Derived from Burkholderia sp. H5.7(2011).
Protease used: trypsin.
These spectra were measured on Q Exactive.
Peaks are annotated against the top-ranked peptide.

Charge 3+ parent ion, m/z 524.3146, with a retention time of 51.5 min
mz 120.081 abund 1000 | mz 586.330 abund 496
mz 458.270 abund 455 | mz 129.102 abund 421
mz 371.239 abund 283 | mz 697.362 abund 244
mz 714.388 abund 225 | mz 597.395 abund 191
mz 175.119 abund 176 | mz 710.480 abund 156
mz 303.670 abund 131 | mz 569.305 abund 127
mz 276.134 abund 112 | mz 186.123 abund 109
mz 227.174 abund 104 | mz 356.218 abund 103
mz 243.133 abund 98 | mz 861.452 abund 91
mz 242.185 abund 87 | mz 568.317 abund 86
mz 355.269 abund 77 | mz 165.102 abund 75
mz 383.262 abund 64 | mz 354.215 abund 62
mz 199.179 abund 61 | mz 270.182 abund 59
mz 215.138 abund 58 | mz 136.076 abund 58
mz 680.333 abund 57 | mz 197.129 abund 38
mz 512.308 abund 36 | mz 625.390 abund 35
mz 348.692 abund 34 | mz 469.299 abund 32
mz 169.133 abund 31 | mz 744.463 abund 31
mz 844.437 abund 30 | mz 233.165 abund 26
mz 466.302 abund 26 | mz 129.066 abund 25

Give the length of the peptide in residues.
Length: 13 residues.

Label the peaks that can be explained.
imm F (120.081), b3-H2O^2 (169.133), y1 (175.119), y3^2 (186.123), internal PV (197.129), internal IL-CO (199.179), internal LE-CO (215.138), internal IL (227.174), b2 (242.185), internal LE (243.133), internal FQ (276.134), y6-H2O^2 (348.692), y3-NH3 (354.215), b3 (355.269), internal ILE (356.218), y3 (371.239), y4 (458.270), internal ILEI (469.299), y5-H2O (568.317), y5-NH3 (569.305), y5 (586.330), b5 (597.395), y6-NH3 (697.362), b6 (710.480), y6 (714.388), y7 (861.452)

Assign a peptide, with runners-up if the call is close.
LKILEIFQQSPVR 99%